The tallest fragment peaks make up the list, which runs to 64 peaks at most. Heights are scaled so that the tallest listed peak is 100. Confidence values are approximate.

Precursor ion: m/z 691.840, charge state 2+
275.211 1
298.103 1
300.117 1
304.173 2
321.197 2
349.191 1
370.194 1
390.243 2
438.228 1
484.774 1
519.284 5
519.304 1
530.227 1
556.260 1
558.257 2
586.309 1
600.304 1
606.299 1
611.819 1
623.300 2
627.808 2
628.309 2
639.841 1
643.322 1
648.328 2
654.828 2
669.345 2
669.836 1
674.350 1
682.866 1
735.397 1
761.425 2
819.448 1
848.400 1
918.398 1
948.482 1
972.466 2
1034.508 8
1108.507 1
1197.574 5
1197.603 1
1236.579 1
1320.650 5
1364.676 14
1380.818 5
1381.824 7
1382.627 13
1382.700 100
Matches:
1. (cam)-KYSEGLEEDKK [20%]
2. K(cam)YSEGLEEDKK [20%]
Measured neutral mass: 1381.665 Da
Ion assignments under the best match:
275.211 1 y2
298.103 1 ?
300.117 1 ?
304.173 2 ?
321.197 2 a2
349.191 1 b2
370.194 1 ?
390.243 2 y3
438.228 1 ?
484.774 1 ?
519.284 5 y4
519.304 1 ?
530.227 1 ?
556.260 1 ?
558.257 2 ?
586.309 1 ?
600.304 1 ?
606.299 1 ?
611.819 1 ?
623.300 2 ?
627.808 2 ?
628.309 2 ?
639.841 1 ?
643.322 1 ?
648.328 2 y5
654.828 2 ?
669.345 2 ?
669.836 1 ?
674.350 1 ?
682.866 1 ?
735.397 1 ?
761.425 2 ?
819.448 1 ?
848.400 1 ?
918.398 1 ?
948.482 1 ?
972.466 2 ?
1034.508 8 y9
1108.507 1 ?
1197.574 5 y10
1197.603 1 ?
1236.579 1 b10
1320.650 5 ?
1364.676 14 ?
1380.818 5 ?
1381.824 7 ?
1382.627 13 ?
1382.700 100 precursor

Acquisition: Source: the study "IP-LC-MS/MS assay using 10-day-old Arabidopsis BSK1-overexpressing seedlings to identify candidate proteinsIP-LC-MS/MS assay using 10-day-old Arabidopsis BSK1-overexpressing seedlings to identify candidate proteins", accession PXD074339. Taxonomy: Arabidopsis thaliana. Experimental condition: material: seedlings; time: 10 days; extract: anti-GFP immunoprecipitation. The protease used was trypsin. Instrument and fragmentation method: timsTOF Pro, CID.